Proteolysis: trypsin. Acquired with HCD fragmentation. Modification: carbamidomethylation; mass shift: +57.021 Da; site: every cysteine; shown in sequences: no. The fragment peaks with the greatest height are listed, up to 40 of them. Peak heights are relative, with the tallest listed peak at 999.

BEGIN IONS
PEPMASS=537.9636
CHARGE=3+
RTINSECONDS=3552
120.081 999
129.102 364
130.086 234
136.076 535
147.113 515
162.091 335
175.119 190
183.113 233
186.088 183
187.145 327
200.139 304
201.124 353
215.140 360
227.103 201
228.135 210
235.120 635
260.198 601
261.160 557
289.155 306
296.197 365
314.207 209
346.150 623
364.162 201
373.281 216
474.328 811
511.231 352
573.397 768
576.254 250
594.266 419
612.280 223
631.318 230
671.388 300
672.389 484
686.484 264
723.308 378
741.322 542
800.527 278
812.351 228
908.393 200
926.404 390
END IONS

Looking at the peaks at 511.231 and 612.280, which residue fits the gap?
The two peaks differ by 101.049; this matches threonine (T), residue mass 101.048.

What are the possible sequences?
HPEFTEANLVTLLK (99%)

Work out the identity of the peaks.
- imm(F), 120.08
- y1-H2O, 129.10
- y1-NH3, 130.09
- y1, 147.11
- internal VT-H2O, 183.11
- internal AN, 186.09
- y3 2+, 187.15
- internal NL-CO, 200.14
- internal VT, 201.12
- internal TL, 215.14
- internal PE, 227.10
- internal NL, 228.14
- b2, 235.12
- y2, 260.20
- internal LVT-H2O, 296.20
- internal LVT, 314.21
- b3-H2O, 346.15
- b3, 364.16
- y3, 373.28
- y4, 474.33
- b4, 511.23
- y5, 573.40
- b5-H2O, 594.27
- b5, 612.28
- y6, 686.48
- b6-H2O, 723.31
- b6, 741.32
- y7, 800.53
- b8-H2O, 908.39
- b8, 926.40

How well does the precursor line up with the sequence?
With a calculated m/z of 537.9629, the error comes to +1.3 ppm.